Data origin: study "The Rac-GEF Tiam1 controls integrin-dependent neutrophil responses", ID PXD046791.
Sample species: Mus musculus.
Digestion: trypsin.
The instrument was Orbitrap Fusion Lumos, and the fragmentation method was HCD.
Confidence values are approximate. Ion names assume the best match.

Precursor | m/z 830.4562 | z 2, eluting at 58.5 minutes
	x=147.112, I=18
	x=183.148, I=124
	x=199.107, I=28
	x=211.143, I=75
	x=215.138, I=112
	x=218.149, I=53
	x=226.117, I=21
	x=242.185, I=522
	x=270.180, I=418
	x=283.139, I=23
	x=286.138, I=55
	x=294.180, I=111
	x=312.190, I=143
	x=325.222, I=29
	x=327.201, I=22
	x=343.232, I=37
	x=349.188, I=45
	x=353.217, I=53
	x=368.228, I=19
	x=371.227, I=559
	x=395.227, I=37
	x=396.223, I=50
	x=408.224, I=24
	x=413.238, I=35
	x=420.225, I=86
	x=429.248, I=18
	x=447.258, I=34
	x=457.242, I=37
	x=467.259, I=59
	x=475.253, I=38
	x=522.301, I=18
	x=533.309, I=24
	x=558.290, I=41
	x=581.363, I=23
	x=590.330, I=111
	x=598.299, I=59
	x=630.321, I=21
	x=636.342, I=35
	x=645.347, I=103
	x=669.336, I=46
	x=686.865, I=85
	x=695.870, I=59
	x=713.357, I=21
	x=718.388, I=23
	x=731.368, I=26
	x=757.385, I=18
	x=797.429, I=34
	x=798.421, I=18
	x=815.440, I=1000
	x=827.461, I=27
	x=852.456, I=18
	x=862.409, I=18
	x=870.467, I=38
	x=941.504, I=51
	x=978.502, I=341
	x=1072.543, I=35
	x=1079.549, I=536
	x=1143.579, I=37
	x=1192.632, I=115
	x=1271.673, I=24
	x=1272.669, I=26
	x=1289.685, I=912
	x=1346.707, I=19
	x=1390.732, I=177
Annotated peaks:
y8	815.440
y12	1289.685
b3	371.227
y10	1079.549
a2	242.185
b2	270.180
y9	978.502
y13	1390.732
int LTP	312.190
int PI-CO	183.148
y11	1192.632
int LT	215.138
y6	590.330
int LTP-H2O	294.180
y12 2+	645.347
y4	420.225
y13-H2O 2+	686.865
int PI	211.143
int PQGLA	467.259
int PQGLAM	598.299
y13 2+	695.870
b3-H2O	353.217
y2	218.149
int PQGL	396.223
y3	349.188
int PITY	475.253
a3	343.232
y12-H2O 2+	636.342
int TPIT	413.238
int TP	199.107
b7-H2O	827.461
y12-NH3	1272.669
y8 2+	408.224
y12-H2O	1271.673
y5	533.309
b5	581.363
int PQG	283.139
y7	718.388
int PQ	226.117
y1	147.112
y8-NH3	798.421
Matches:
#1 K[+27.9949]LTPITYPQGLAMAK - probable
PTMs: formylation on K1
Molecular formula: C76H126N18O21S
Monoisotopic mass: 1658.9066 Da
Explained intensity: 90%
From protein: Ras-related C3 botulinum toxin substrate 1 (Rac1, P63001)
Position in protein: 133-147
Organism: Mus musculus
Order not fixed by the main ion series: K1-L2